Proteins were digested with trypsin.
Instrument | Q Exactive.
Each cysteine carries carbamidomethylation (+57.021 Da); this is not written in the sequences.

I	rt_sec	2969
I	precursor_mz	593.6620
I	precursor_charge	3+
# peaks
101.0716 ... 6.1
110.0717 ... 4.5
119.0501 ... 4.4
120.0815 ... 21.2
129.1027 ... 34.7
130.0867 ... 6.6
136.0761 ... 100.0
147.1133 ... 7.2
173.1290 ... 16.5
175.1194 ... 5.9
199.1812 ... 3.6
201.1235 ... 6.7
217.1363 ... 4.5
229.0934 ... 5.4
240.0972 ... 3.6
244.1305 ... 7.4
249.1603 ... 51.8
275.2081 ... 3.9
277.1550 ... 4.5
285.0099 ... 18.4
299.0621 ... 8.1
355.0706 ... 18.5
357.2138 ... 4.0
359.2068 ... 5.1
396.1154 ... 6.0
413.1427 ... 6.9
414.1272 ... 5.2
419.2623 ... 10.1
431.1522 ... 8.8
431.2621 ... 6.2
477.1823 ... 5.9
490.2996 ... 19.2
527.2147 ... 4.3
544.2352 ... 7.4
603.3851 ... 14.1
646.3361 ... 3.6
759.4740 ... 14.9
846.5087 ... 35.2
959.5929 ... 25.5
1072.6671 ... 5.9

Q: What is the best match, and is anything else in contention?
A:
1. YIGGNSDIISGVIAGSKK - 0.99

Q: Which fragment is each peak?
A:
ion	m/z
Imm-Y	136.0761
a2	249.1603
y9	846.5087
y1-H2O	129.1027
y10	959.5929
y5	490.2996
int. IS-CO	173.1290
y8	759.4740
y6	603.3851
y4	419.2623
int. SGV	244.1305
y1	147.1133
int. IS	201.1235
y1-NH3	130.0867
y11	1072.6671
int. GGN	229.0934
b2	277.1550
int. ISGV	357.2138
y2	275.2081

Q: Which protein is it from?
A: Aminotransferase class I/II-fold pyridoxal phosphate-dependent enzyme (FUT82_05765, A0AAE6IUN4, Treponema phagedenis), residues 212 to 229.

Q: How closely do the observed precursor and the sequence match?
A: The calculated m/z is 593.6597, so the error is +3.8 ppm.